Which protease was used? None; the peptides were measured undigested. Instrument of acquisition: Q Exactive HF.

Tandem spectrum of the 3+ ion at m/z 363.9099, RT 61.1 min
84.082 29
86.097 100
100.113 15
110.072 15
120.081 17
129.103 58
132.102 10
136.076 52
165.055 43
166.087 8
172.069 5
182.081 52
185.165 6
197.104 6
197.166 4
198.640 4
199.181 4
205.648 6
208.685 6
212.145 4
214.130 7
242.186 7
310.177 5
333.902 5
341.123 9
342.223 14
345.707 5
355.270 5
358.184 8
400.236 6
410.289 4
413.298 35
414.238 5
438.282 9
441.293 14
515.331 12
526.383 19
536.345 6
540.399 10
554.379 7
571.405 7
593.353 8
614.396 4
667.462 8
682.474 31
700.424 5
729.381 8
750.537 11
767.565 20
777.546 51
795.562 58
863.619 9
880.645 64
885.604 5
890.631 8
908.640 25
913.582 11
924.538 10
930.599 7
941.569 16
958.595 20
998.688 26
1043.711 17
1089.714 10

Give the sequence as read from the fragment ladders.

With a charge of 3+, the precursor at m/z 363.9099 amounts to 1088.708 Da as a neutral molecule.

b series, N-terminal end first, starting from the mass of a proton (1.007):
b2 214.130: +213.123 = tentatively G + R, or N + V, order unknown
b3 342.223: +128.093 = K
b4 441.293: +99.070 = V
b5 554.379: +113.086 = L/I
b6 682.474: +128.095 = K
b7 795.562: +113.088 = L/I
b8 908.640: +113.078 = L/I
From the last b ion to the whole peptide (MH+ - H2O): 163.06 = Y

These steps get as far as [gap 213.123]KVLKLLY, leaving the gaps open. Mass does not tell L from I, so L stands for either.

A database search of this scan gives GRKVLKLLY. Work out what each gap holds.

213.123 = GR (calculated 213.123)
The peptide's calculated mass is 1088.707 Da.

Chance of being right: 99%
Fragment assignments: Imm-K-NH3 84.082, Imm-L/I 86.097, Imm-Y 136.076, y_1 182.081, b_2-NH3 197.104, b_4-H2O^2 212.145, b_2 214.130, LK internal 242.186, b_3 342.223, LKL internal 355.270, a_4 413.298, b_4 441.293, a_5 526.383, y_4 536.345, b_5 554.379, b_6 682.474, a_7 767.565, b_7-H2O 777.546, b_7 795.562, a_8 880.645, b_8-H2O 890.631, b_8 908.640, precursor 1089.714